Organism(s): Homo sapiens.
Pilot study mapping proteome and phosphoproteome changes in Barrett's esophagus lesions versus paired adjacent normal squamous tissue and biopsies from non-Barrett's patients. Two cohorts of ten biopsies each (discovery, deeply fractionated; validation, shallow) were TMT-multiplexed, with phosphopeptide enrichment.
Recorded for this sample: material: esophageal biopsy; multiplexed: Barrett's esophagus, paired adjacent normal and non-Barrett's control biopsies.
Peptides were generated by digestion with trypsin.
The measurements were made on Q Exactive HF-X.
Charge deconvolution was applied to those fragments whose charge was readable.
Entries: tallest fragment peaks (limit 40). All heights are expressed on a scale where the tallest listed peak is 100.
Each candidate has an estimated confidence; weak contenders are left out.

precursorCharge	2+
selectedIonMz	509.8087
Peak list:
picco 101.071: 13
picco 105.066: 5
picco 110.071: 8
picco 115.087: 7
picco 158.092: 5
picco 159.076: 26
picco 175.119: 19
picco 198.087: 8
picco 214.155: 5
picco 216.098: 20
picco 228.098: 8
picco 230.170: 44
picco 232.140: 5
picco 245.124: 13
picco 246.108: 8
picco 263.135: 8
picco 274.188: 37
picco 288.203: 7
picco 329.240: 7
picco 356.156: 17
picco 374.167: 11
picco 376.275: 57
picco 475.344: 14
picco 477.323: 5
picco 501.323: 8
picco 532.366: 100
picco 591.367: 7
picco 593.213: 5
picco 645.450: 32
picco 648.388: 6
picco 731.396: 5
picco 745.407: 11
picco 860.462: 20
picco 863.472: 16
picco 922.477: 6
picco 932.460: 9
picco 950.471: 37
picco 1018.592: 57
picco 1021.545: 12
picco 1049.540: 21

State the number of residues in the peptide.
8 residues long.

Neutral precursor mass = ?
The value is 1017.603 Da, the product of (m/z − 1.00728) and 2.

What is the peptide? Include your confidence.
TGSQIGVK[+229.1629], confident

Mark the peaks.
imm(Q) at 101.071 | b2 at 159.076 | b3-H2O at 228.098 | intact tag at 230.170 | b3 at 246.108 | b4-H2O at 356.156 | b4 at 374.167 | y1 at 376.275 | y2 at 475.344 | y3 at 532.366 | y4 at 645.450

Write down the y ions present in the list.
y1, y2, y3 and y4.

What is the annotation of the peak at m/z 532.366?
That's y3 at m/z 532.366, in other words the last 3 residues (GVK), charge 1+.